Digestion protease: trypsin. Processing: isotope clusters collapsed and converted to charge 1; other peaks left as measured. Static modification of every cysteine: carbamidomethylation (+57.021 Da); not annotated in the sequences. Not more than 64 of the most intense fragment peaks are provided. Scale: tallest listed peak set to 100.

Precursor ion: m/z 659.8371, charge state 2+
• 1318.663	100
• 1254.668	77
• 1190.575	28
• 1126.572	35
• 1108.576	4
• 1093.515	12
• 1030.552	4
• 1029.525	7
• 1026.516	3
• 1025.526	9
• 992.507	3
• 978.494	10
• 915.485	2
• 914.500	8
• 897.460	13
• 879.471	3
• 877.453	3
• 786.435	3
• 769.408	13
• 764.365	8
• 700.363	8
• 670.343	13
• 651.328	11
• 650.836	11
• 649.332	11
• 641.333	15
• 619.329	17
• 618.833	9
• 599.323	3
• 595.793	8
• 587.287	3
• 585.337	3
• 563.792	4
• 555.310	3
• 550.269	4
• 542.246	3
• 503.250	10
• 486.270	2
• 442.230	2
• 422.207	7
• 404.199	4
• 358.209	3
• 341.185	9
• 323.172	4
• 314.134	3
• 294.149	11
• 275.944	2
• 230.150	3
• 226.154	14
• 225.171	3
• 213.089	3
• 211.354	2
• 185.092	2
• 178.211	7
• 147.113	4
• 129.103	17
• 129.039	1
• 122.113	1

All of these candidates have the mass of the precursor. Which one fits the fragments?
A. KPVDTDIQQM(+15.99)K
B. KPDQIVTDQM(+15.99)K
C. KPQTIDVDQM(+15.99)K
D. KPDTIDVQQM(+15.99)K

It is D, KPDTIDVQQM(+15.99)K.

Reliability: near certain
Identified fragments:
ion	m/z
y1-H2O	129.103
y1	147.113
b2	226.154
y2-CH4SO	230.150
y2	294.149
PDT internal	314.134
b3-H2O	323.172
b3	341.185
y3-CH4SO	358.209
y3-H2O	404.199
y3	422.207
b4	442.230
y4-CH4SO	486.270
PDTID internal	542.246
y4	550.269
b5	555.310
y10-CH4SO²⁺	563.792
y5-CH4SO	585.337
y10-NH3²⁺	587.287
y10²⁺	595.793
y5	649.332
precursor-H2O²⁺	650.836
precursor-NH3²⁺	651.328
b6	670.343
y6-CH4SO	700.363
y6	764.365
b7	769.408
y7	877.453
b8-H2O	879.471
b8	897.460
y8-CH4SO	914.500
y8	978.494
b9	1025.526
y9-CH4SO	1029.525
y9	1093.515
y10-CH4SO	1126.572
y10	1190.575
precursor	1318.663